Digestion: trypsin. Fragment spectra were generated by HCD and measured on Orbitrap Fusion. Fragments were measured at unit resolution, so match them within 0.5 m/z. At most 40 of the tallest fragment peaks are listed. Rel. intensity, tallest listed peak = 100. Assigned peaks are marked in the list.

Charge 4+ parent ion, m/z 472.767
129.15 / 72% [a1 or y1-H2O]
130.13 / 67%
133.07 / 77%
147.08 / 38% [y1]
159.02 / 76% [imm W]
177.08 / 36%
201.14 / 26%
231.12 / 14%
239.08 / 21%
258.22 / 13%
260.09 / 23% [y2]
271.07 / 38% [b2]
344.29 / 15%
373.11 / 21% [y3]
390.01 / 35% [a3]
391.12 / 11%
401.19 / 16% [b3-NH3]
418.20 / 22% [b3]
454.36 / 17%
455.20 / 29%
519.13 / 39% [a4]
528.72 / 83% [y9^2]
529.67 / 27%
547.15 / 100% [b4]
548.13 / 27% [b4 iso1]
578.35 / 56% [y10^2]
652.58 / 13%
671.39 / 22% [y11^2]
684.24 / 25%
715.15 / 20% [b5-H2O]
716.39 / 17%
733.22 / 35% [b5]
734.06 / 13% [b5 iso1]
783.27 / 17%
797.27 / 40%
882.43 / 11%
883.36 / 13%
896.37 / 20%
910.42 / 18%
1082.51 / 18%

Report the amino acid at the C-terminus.
The residue is lysine (K).

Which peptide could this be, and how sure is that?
{"RNFEWVADRVELLLK": "very strong"}

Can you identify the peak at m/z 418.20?
The peak at m/z 418.20 is the ion b3, which here means the first 3 residues (RNF), charge 1+.

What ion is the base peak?
Assignment for m/z 547.15: b4, i.e. the first 4 residues (RNFE), charge 1+.